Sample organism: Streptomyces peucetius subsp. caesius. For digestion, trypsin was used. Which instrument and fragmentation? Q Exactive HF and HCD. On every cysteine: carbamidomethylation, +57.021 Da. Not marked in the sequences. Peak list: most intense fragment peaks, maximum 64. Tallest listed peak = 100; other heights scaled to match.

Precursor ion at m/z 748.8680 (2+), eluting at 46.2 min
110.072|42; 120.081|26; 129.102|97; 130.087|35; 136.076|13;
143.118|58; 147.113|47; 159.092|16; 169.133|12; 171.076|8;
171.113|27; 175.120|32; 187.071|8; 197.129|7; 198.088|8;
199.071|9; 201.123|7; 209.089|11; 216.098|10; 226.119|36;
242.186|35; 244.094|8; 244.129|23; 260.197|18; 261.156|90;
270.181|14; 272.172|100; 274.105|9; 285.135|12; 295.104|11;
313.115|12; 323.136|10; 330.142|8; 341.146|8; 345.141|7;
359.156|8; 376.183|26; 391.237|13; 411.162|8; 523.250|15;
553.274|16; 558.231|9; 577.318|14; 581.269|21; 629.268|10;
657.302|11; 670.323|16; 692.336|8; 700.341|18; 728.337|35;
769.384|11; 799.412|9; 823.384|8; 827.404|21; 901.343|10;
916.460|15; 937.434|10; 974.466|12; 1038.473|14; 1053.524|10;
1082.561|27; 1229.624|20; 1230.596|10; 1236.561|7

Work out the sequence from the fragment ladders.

The neutral mass of the precursor (m/z 748.8680, 2+) is 1495.721 Da.

y ladder, read from the C-terminal end, beginning with water plus a proton (19.018):
y1 147.113: +128.095 = K
y2 261.156: +114.043 = N
y3 376.183: +115.027 = perhaps D
y4 523.250: +147.067 = F
y5 670.323: +147.073 = F
y6 769.384: +99.061 = V
y7 916.460: +147.076 = F
y8 1053.524: +137.064 = H
Gap from the last y ion to MH+: 443.20 = an open gap

The b series goes from the N-terminus, and its starting value is a proton (1.007):
b2 171.113: +170.106 = a gap (could be A + V, or G + L/I, in either order)
b ion 581.269: +410.156 = an open gap
b ion 728.337: +147.068 = F
b ion 827.404: +99.067 = V
b ion 974.466: +147.062 = F
b ion 1236.561: +262.095 = a gap (could be D + F, or M + M, in either order)
Last b ion to MH+ minus water: 242.16 = a gap (could be K + N, in either order)

Joining the ladders at b 171.113 and y 1053.524: 273.10 = a gap (could be C(+57.02) + L/I, or S + W, in either order)

Combined: [170.106][273.10]HFVFF[115.027]NK. These steps give only the mass of each gap.

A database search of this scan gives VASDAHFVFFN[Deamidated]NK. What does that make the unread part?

VA weighs 170.106, for the gap of 170.106.
SDA weighs 273.096, for the gap of 273.10.
N[Deamidated] weighs 115.027, for the gap of 115.027.
Peptide mass: 1495.710 Da (calculated).

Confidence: 0.90
Fragment assignments: immonium H (110.072), immonium F (120.081), y1-H2O (129.102), y1-NH3 (130.087), a2 (143.118), y1 (147.113), b2 (171.113), internal DA (187.071), y2-NH3 (244.129), y2 (261.156), internal ASD (274.105), internal HF (285.135), internal ASDA (345.141), y3-NH3 (359.156), y3 (376.183), internal SDAH (411.162), y4 (523.250), a6 (553.274), b6 (581.269), y5 (670.323), a7 (700.341), b7 (728.337), y6 (769.384), a8 (799.412), b8 (827.404), y7 (916.460), b9 (974.466), y8 (1053.524), b11 (1236.561)